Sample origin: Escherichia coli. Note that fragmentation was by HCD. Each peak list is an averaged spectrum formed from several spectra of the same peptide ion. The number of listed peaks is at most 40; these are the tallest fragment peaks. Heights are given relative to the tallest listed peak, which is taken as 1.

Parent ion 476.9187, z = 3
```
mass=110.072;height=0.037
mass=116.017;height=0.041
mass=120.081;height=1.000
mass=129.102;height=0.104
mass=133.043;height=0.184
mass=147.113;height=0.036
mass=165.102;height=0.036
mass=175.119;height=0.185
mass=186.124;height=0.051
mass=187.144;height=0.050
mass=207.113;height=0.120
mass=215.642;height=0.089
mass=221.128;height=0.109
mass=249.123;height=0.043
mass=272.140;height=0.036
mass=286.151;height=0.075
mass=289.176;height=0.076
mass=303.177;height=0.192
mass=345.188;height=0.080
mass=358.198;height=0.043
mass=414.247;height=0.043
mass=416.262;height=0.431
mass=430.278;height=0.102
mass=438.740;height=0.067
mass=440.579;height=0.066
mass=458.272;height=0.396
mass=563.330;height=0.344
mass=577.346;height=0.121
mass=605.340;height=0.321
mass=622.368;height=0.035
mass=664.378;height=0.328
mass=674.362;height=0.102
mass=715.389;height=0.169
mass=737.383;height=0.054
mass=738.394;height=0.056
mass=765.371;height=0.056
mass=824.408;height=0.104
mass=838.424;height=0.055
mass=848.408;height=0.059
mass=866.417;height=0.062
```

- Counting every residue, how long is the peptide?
  11 residues.

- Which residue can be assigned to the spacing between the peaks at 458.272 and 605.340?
  The gap equals 147.068 and corresponds to phenylalanine (F), which has a residue mass of 147.068.

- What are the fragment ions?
  120.08 is imm. F, 416.26 is y3, 458.27 is b4, 563.33 is y4, 664.38 is y5, 605.34 is b5, 303.18 is y2, 175.12 is y1, 133.04 is imm. C(cam), 577.35 is a5, 221.13 is b4-NH3^2+, 824.41 is y6, 430.28 is a4, 345.19 is b3, 286.15 is y2-NH3, 866.42 is b7, 848.41 is b7-H2O, 765.37 is b6, 838.42 is a7, 737.38 is a6, 249.12 is int TF

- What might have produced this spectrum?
  * SRTIFC[+57.0215]TFLQR (confident)

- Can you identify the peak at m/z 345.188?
  The ion observed at m/z 345.188 is b3. It represents the first 3 residues (SRT), charge 1+.